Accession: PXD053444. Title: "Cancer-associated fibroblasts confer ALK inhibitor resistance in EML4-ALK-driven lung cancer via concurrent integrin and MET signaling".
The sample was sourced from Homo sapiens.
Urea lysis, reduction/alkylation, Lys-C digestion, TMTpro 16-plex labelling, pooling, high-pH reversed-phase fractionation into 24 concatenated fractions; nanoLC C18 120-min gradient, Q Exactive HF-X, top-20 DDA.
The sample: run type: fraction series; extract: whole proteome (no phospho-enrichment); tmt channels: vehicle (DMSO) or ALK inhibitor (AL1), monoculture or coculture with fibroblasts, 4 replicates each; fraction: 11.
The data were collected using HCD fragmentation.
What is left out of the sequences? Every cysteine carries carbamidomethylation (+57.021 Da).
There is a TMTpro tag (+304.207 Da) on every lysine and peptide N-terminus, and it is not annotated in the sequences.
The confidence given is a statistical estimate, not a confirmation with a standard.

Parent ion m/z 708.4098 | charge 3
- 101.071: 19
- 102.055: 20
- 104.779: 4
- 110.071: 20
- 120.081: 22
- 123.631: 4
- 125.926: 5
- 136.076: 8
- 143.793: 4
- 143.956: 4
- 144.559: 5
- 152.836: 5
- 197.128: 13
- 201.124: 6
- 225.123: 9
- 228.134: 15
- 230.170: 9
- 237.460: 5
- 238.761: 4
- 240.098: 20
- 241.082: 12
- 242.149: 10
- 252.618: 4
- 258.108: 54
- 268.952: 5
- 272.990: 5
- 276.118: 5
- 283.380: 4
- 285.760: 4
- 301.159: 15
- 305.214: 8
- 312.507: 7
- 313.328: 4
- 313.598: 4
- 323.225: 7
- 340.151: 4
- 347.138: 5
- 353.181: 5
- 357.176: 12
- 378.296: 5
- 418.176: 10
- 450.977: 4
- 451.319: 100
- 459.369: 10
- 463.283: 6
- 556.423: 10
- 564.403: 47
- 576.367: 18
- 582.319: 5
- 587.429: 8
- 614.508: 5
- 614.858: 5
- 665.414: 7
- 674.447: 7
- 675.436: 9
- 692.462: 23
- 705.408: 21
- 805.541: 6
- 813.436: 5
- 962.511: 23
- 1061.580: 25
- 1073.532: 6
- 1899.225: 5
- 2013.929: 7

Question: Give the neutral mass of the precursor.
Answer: The neutral mass is 2122.208 Da, from (m/z − 1.00728) × 3.

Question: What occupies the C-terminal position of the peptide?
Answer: Lysine, K.

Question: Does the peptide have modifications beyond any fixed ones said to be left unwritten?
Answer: Nope.

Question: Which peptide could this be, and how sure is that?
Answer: GTLEQEVQELQLK [99%]

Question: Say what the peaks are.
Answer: y1 +K 451.319 | y2 +L 564.403 | y3 +Q 692.462 | y4 +L 805.541 | b2 +GT 463.283 | b3 +L 576.367 | b4 +E 705.408 | b6 +QE 962.511 | b7 +V 1061.580 | y3-18 674.447 | y3-17 675.436 | internal-QEV 357.176 | Q immonium 101.071 | E immonium 102.055 | intact tag 305.214

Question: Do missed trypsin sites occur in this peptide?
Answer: No.

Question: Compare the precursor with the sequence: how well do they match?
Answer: A theoretical m/z of 708.4116 puts the error at -2.6 ppm.